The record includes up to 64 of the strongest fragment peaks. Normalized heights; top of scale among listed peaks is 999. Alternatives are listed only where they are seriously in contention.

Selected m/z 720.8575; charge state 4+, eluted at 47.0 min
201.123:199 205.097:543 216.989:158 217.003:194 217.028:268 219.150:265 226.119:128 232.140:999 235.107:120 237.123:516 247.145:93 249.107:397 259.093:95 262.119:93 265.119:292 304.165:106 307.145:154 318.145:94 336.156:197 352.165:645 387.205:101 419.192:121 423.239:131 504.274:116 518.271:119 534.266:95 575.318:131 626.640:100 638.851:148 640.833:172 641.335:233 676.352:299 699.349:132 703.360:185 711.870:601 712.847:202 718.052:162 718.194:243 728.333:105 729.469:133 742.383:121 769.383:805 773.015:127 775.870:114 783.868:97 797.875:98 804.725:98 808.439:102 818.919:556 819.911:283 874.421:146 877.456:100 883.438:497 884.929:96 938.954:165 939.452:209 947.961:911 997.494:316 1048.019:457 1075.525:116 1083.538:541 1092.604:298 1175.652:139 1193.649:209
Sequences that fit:
#1 FGFVTYATVEEVDAAMNARPHKVDGR | 0.99
Modified residues: none
Molecular formula: C127H194N36O39S
Theoretical neutral mass: 2879.4025 Da
Error: -0.5 ppm
Bond coverage: 15 of 25
Neutral mass: 2879.401 Da
Specificity: one end was not made by the enzyme
Order not shown by the fragments: F1-G2, V4-Y6, N17-R19, P20-D24, G25-R26
Ion assignments: 201.123 (int. VT), 205.097 (b2), 219.150 (int. FV-CO), 232.140 (y2), 235.107 (int. YA), 237.123 (int. TY-CO), 247.145 (int. FV), 259.093 (int. EE), 265.119 (int. TY), 304.165 (int. GFV), 318.145 (int. TYA-H2O), 336.156 (int. TYA), 352.165 (b3), 534.266 (b5-H2O), 575.318 (y10(2+)), 640.833 (y11(2+)), 641.335 (y11(2+) iso1), 676.352 (y12(2+)), 703.360 (y13-NH3(2+)), 711.870 (y13(2+)), 769.383 (y14(2+)), 808.439 (y7), 818.919 (y15(2+)), 883.438 (y16(2+)), 938.954 (y17-H2O(2+)), 939.452 (y17-NH3(2+)), 947.961 (y17(2+)), 997.494 (y18(2+)), 1048.019 (y19(2+)), 1083.538 (y20(2+))

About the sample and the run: Organism: Homo sapiens. Protease for the digest: trypsin.